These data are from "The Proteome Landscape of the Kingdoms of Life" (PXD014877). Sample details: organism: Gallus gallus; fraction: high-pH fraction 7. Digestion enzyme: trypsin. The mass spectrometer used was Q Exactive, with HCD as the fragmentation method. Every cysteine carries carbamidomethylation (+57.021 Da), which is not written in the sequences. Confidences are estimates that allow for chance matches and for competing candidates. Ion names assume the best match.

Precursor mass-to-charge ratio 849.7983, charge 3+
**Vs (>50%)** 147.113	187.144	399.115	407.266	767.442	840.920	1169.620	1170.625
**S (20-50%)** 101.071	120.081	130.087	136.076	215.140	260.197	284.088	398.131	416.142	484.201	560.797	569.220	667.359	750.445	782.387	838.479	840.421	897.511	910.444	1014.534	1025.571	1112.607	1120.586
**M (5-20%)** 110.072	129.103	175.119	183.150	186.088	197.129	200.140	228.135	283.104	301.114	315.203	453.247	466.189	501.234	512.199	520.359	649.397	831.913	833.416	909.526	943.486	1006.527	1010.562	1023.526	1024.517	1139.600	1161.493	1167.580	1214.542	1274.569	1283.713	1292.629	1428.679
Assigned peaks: Imm-F = 120.081, y1-18 = 129.103, y1-17 = 130.087, y1 = 147.113, y2-18 = 200.140, y3 = 315.203, y9 = 767.442, y10 = 838.479, y11 = 909.526, b10 = 943.486, y12 = 1010.562, b11 = 1014.534, y13 = 1139.600
Ranking:
1) LADPSAFVAAAPVVVETAAPAAAAAPAK (confidence 0.90)
PTMs: none
Formula: C116H187N29O35
Calculated mass: 2546.3744 Da
Error: -0.5 ppm
Intensity explained: 18%
Bond coverage: 9 of 27
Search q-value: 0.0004
Peptide ends: one end was not made by the enzyme
Residues the ladder does not order: L1-A10, P12-V15, P20-A25, P26-A27